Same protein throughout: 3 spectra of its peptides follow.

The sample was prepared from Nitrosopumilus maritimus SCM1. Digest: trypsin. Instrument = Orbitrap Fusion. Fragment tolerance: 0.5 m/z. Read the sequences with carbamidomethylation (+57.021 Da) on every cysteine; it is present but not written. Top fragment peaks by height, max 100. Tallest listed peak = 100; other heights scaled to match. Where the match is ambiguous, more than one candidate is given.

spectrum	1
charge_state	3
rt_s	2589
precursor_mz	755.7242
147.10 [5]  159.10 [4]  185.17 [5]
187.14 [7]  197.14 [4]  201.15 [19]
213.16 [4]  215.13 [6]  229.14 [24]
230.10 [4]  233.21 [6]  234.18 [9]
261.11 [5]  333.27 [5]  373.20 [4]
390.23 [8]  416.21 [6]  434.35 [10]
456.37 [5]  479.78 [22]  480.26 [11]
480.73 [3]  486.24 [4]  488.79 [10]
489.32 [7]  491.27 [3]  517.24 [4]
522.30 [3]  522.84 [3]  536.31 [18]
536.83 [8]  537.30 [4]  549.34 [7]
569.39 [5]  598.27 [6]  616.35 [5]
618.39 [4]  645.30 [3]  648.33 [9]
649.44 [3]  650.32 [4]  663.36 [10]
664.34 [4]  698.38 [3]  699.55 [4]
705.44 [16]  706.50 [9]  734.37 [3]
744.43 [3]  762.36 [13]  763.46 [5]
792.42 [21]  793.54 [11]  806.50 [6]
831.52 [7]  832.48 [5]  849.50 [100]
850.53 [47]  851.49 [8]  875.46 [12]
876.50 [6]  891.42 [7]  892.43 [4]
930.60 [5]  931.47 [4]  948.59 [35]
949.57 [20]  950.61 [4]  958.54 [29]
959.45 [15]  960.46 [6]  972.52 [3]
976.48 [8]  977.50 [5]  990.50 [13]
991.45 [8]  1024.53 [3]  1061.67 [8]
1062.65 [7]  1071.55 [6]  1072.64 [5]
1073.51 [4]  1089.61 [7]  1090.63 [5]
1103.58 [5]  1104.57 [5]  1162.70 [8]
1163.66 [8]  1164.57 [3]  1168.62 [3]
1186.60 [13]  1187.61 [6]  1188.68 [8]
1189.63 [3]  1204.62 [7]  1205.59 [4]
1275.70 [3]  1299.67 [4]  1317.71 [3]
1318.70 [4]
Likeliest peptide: VEPYETGDVLTLVGSGVDTVSK (prob. 99%)
Marked peaks: y9 (849.50), y9 13C (850.53), y10 (948.59), b2 (229.14), y8 (792.42), y10 13C (949.57), a2 (201.15), y7 (705.44), b9 (990.50), b11-18 (1186.60), y8 13C (793.54), y4 (434.35), y2 (234.18), y6 (648.33), y7 13C (706.50), y11 (1061.67), y12 (1162.70), b9 13C (991.45), y12 13C (1163.66), b4 (489.32), y5 (549.34), b8 (891.42), y11 13C (1062.65), b11 (1204.62), b11-18 13C (1187.61), y3 (333.27), b10 (1103.58), y1 (147.10), b8 13C (892.43), b11 13C (1205.59), b12-18 (1299.67), b5 (618.39), y13 (1275.70), b9-18 (972.52), y6 13C (649.44), b12 (1317.71)

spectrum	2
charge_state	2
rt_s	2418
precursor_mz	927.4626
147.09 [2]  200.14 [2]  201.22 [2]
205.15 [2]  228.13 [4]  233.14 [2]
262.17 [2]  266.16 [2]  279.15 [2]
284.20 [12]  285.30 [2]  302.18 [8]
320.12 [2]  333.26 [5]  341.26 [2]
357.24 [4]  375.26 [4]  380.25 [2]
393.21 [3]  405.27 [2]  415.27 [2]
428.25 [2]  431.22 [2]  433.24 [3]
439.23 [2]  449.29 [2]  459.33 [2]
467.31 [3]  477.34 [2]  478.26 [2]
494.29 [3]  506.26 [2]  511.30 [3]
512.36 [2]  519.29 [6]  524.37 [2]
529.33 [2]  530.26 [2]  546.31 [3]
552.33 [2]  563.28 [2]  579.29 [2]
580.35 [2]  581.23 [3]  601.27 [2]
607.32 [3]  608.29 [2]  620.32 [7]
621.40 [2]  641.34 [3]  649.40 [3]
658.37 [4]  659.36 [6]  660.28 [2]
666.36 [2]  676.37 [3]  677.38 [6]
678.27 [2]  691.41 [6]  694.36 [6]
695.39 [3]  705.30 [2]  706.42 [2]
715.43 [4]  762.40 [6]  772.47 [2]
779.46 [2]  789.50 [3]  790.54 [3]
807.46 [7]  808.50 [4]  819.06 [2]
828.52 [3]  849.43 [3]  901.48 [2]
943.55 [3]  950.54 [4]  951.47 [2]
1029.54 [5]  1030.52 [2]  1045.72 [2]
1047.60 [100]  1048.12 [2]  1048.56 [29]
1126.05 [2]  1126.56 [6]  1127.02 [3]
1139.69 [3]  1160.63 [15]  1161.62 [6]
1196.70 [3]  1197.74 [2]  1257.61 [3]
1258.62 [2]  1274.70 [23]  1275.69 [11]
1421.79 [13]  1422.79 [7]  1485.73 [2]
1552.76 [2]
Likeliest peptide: ISTMFNLPTSAATGEWK (prob. 99%)
Marked peaks: y10 (1047.60), y12 (1274.70), y11 (1160.63), y13 (1421.79), b3-18 (284.20), y12 13C (1275.69), b3 (302.18), b7 (807.46), y5 (620.32), y13 13C (1422.79), b6-17 (677.38), y11 13C (1161.62), y7 (762.40), y4 (519.29), b6 (694.36), y6 (691.41), y10-18 (1029.54), y2 (333.26), y9 (950.54), b7 13C (808.50), b6-18 (676.37), b7-17 (790.54), y8 (849.43), b4 (433.24), b7-18 (789.50), y12-17 (1257.61), b6 13C (695.39), b5 (580.35), b4-18 (415.27), y14 (1552.76), y5 13C (621.40), y12-17 13C (1258.62), b6-17 13C (678.27), y9 13C (951.47)

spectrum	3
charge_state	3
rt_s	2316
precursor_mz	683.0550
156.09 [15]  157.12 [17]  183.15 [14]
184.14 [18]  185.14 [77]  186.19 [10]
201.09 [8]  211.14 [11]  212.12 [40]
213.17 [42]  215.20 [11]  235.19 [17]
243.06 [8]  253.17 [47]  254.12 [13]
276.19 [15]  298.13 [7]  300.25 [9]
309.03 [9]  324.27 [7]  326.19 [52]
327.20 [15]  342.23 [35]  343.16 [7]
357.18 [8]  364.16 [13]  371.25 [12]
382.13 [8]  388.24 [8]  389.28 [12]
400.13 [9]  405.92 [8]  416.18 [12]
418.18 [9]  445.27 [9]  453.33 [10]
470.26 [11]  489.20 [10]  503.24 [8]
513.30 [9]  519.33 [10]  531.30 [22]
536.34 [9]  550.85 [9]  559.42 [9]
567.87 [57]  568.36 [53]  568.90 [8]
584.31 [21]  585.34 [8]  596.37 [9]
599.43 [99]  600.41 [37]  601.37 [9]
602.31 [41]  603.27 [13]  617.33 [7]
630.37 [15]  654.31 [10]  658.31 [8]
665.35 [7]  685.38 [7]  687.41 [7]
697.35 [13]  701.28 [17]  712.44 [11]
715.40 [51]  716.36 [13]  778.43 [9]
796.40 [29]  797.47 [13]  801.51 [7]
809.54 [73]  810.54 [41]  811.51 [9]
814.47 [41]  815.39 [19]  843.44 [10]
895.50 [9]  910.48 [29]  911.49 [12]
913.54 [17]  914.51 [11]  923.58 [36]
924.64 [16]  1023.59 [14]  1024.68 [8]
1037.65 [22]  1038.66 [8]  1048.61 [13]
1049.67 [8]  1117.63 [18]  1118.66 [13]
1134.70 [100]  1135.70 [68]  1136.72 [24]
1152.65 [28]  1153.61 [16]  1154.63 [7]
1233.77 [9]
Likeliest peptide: LADSGSAIVVPNNPIPLIEK (prob. 99%)
Marked peaks: y10 (1134.70), y5 (599.43), b2 (185.14), y7 (809.54), y10 13C (1135.70), y10(2+) (567.87), b8 (715.40), y7 13C (810.54), b9 (814.47), b7 (602.31), y5 13C (600.41), y8 (923.58), y9 (1037.65), b6 (531.30), b7-18 (584.31), b9 13C (815.39), y10-17 (1117.63), a2 (157.12), b10 (913.54), y8 13C (924.64), y2 (276.19), b8 13C (716.36), b8-18 (697.35), b7 13C (603.27), y10-17 13C (1118.66), y3-18 (371.25), y3 (389.28), b10 13C (914.51), y6 (712.44), y9(2+) (519.33), b3 or y5(2+) (300.25), b6-18 (513.30), y11 (1233.77), b10-18 (895.50), y9 13C (1038.66), a6 (503.24), b7-18 13C (585.34), y11(2+) (617.33), a8 (687.41)

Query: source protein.
Uncharacterized protein (Nmar_1328, A9A2I5).

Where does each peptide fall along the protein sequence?
LADSGSAIVVPNNPIPLIEK (74-93), ISTMFNLPTSAATGEWK (350-366), VEPYETGDVLTLVGSGVDTVSK (396-417).

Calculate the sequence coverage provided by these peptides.
59 of 486 residues (12%).